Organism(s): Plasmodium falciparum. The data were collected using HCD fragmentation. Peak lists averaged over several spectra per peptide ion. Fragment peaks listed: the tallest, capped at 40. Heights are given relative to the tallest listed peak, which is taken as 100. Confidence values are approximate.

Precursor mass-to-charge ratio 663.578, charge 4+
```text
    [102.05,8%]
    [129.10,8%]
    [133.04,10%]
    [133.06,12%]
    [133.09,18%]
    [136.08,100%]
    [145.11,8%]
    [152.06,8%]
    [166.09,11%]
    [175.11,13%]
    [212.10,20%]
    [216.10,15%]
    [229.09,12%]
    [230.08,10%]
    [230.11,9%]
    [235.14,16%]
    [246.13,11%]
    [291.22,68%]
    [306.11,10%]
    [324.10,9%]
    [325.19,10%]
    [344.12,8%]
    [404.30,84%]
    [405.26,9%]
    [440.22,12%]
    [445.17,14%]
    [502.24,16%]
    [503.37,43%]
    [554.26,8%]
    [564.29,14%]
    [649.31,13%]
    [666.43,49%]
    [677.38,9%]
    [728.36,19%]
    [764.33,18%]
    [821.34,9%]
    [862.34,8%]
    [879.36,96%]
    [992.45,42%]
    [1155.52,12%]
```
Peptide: [+144.1021]-ENNFDDIYC[+57.0215]ITNNDIYVLK[+144.1021]
Certainty: firm, 99%
Modifications: an iTRAQ 4-plex tag on the N-terminus, carbamidomethylation on C9 and an iTRAQ 4-plex tag on K19 | Intensity explained: 74% | Cleavages seen: 10 of 18
Peak identities: {"102.05": "Imm-E", "133.04": "Imm-C(cam)", "136.08": "Imm-Y", "145.11": "tag ion", "216.10": "internal TN", "229.09": "internal NN", "230.08": "internal ND", "291.22": "y1", "324.10": "internal YC[+57.0215]", "344.12": "internal NND", "404.30": "y2", "445.17": "internal TNND", "502.24": "b3", "503.37": "y3", "649.31": "b4", "666.43": "y4", "764.33": "b5", "862.34": "b6-NH3", "879.36": "b6", "992.45": "b7", "1155.52": "b8"}